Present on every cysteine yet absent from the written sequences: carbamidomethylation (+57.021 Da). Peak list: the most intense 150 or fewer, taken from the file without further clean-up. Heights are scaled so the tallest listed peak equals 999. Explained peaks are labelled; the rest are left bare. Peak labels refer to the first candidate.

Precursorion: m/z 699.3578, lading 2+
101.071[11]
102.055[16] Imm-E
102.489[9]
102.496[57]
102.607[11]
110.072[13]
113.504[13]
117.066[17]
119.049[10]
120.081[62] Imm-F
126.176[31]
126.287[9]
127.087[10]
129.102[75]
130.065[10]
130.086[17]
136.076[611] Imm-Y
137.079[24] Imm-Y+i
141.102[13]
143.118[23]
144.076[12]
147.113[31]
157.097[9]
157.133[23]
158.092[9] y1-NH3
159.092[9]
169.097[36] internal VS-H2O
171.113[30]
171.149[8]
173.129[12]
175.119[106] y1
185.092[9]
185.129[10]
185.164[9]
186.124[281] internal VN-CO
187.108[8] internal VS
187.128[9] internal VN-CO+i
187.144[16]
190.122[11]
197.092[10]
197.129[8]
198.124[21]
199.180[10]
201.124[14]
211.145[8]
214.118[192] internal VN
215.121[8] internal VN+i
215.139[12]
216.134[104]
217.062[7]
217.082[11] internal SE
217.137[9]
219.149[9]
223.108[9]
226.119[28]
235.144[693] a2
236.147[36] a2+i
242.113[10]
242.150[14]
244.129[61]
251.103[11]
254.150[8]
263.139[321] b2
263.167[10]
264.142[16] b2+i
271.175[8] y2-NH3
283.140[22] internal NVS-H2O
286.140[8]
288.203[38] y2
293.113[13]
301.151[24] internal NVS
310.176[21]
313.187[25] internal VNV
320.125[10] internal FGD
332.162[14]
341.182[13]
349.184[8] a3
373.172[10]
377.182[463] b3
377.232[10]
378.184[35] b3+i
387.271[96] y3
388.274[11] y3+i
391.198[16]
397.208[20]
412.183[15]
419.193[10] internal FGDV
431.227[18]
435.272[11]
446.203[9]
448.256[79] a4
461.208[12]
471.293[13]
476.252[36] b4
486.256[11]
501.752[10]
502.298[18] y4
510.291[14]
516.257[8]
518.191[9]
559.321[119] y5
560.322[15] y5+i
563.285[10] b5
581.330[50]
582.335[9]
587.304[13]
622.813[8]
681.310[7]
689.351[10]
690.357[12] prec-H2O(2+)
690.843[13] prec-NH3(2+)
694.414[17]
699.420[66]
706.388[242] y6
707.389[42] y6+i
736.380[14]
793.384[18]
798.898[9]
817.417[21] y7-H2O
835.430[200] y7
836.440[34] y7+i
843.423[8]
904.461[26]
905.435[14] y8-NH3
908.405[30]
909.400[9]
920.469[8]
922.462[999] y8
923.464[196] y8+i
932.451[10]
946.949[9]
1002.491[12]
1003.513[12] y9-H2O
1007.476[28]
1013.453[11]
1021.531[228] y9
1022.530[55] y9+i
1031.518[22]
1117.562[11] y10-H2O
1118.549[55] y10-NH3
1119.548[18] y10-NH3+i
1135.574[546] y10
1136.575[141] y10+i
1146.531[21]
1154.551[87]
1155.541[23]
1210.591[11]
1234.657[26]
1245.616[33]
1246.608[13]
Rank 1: YVNVSEFGDVIR
Conf.: firm, 99%
PTMs: none; Molecular formula: C63H96N16O20; Calculated mass: 1396.6987 Da; Intensity explained: 78%; Bonds covered: 10 of 11; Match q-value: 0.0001; Protein match: Uncharacterized protein (Mp_5g21010, A0AAF6BKL4); Observed mass: 1396.701 Da; Residues whose order the peaks leave open: Y1-V2

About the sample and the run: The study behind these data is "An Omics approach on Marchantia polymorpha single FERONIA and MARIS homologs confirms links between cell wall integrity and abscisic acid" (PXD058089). Sample: Marchantia polymorpha. Recorded for this sample: run type: fraction series; material: thallus with rhizoids; pooled conditions: Tak-1, Tak-2, Mpfer-1, Mpmri-1; extract: strong cation exchange fractionation; fraction: SCX fraction 7. Protease used: trypsin. Precursors were fragmented using HCD; instrument: Q Exactive Plus.